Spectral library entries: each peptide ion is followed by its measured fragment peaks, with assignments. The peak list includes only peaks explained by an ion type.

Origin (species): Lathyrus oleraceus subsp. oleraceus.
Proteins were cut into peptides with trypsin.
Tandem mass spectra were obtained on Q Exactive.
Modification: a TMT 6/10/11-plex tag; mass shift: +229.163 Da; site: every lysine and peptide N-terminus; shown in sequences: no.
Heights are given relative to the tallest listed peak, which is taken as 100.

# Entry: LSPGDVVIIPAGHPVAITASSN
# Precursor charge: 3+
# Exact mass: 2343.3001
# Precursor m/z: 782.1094
| m/z | RA | annotation |
| --- | --- | --- |
| 110.072 | 17.53 | immonium H |
| 133.061 | 25.54 | y1 |
| 169.134 | 5.80 | int PV-CO |
| 197.128 | 7.49 | int PV |
| 202.082 | 3.40 | y2-H2O |
| 203.066 | 11.99 | y2-NH3 |
| 220.093 | 14.06 | y2 |
| 226.119 | 3.69 | int PAG |
| 230.170 | 23.07 | tag ion |
| 235.119 | 3.16 | int HP |
| 268.165 | 16.71 | int PVA |
| 315.259 | 4.91 | a1 |
| 343.254 | 15.16 | b1 |
| 363.177 | 21.67 | int PAGH |
| 381.249 | 4.51 | int PVAI |
| 430.286 | 24.21 | b2 |
| 460.230 | 4.85 | int PAGHP |
| 499.345 | 4.55 | a3 |
| 559.299 | 7.73 | int PAGHPV |
| 699.387 | 100.00 | b5 |
| 770.463 | 4.66 | a6 |
| 798.455 | 86.67 | b6 |
| 869.528 | 6.72 | a7 |
| 897.525 | 78.47 | b7 |
| 982.614 | 3.28 | a8 |
| 1010.609 | 35.03 | b8 |
| 1123.693 | 20.96 | b9 |
| 1348.798 | 4.17 | b12 |
| 1753.026 | 3.18 | b16 |
P(correct): 0.99